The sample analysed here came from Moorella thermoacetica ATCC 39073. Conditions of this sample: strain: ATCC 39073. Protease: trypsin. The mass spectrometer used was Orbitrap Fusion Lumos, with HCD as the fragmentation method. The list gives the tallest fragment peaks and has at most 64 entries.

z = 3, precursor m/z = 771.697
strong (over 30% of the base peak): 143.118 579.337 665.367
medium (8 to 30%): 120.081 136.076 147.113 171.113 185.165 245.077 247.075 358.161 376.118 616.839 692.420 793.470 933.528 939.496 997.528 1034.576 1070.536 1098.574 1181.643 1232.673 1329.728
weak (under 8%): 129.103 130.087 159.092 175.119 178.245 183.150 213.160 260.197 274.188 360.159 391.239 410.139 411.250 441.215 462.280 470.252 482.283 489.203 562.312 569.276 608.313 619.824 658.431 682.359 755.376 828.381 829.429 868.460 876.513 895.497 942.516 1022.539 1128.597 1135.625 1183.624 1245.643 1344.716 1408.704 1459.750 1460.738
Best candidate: AVMDELMDYFTGM[Oxidation]TLPAHVR [high]
PTMs: oxidation on M13; Molecular formula: C101H157N25O31S3; Calculated monoisotopic mass: 2312.0639 Da; Explained intensity: 46%; Measured neutral mass: 2312.069 Da; Residues whose order the peaks leave open: A1-V2, M3-D8, G12-M13
Peak annotations: {"immonium F": 120.08, "immonium Y": 136.08, "a2": 143.12, "b2": 171.11, "y1": 175.12, "y2": 274.19, "internal DEL": 358.16, "internal LMD": 360.16, "internal MDE": 376.12, "internal MDY": 410.14, "y3": 411.25, "y4": 482.28, "internal MDEL": 489.20, "y5-NH3": 562.31, "y5": 579.34, "y6": 692.42, "y7": 793.47, "y9-CH4SO": 933.53, "y9": 997.53, "y10-CH4SO": 1034.58, "y10": 1098.57, "y11-CH4SO": 1181.64, "y11": 1245.64, "y12-CH4SO": 1344.72, "y12": 1408.70}
Probably mixed in: VIPPLGNEFIAMLK, charge 2, m/z 771.44; its peaks: y1 147.11, b2 213.16, y2 260.20, y3 391.24, y9 1022.54, y10 1135.63, y11 1232.67, y12 1329.73